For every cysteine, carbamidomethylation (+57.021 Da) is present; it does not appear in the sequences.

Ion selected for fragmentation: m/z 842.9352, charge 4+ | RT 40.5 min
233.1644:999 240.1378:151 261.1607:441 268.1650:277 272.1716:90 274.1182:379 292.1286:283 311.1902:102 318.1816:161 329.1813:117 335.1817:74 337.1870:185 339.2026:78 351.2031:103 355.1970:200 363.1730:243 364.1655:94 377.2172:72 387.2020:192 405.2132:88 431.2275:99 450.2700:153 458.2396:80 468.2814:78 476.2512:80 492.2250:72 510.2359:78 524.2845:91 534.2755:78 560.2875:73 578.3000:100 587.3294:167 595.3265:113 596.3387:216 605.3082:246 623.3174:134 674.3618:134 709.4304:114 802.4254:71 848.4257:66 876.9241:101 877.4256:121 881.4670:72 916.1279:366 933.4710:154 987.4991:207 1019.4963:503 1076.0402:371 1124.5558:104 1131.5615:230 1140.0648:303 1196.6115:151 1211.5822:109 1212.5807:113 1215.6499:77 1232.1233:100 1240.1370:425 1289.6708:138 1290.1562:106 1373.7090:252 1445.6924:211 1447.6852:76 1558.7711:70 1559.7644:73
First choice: FLGSFAPAVSIQIGDLGHLAYSHANQSPFAPR
Reliability: almost certain, 99%
Alternative assignments: none in contention
Formula: C155H230N42O43 | Error: +0.4 ppm | Matched intensity: 79% | Backbone bonds with an ion: 22 of 31 | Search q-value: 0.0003
Fragment ions: 233.16 is a2, 261.16 is b2, 268.17 is internal PAV, 272.17 is y2, 274.12 is internal GSF-H2O, 292.13 is internal GSF, 318.18 is b3, 329.18 is internal SIQ, 339.20 is internal APAV, 355.20 is internal PAVS, 377.22 is a4, 387.20 is b4-H2O, 405.21 is b4, 468.28 is internal PAVSI, 534.28 is b5-H2O, 587.33 is y5, 595.33 is a6, 596.34 is internal PAVSIQ, 605.31 is b6-H2O, 623.32 is b6, 674.36 is y6, 802.43 is y7, 848.43 is y15^2, 876.92 is y16^2, 877.43 is y16^2 iso1, 916.13 is y26^3, 933.47 is y17^2, 987.50 is y9, 1019.50 is y19^2, 1076.04 is y20^2, 1124.56 is y10, 1131.56 is y21-NH3^2, 1140.06 is y21^2, 1196.61 is y22^2, 1211.58 is y11, 1212.58 is y11 iso1, 1240.14 is y23^2, 1289.67 is y24^2, 1373.71 is y26^2, 1445.69 is y13, 1558.77 is y14, 1559.76 is y14 iso1

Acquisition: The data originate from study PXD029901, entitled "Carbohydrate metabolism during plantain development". The sample was sourced from Musa AAB Group. Fruit pulp proteomes of two plantain banana cultivars were followed from bunch emergence to maturity to study starch and sugar synthesis and breakdown. Five plants per cultivar were sampled repeatedly, one fruit per plant, at successive weeks after bunch emergence (6 to 12 weeks analysed by proteomics), combined with metabolite quantification and flux modelling. Experimental condition: material: fruit pulp; extract: phenol extraction, ammonium acetate precipitation, tryptic digest. Digestion protease: trypsin. Spectrometer: Q Exactive.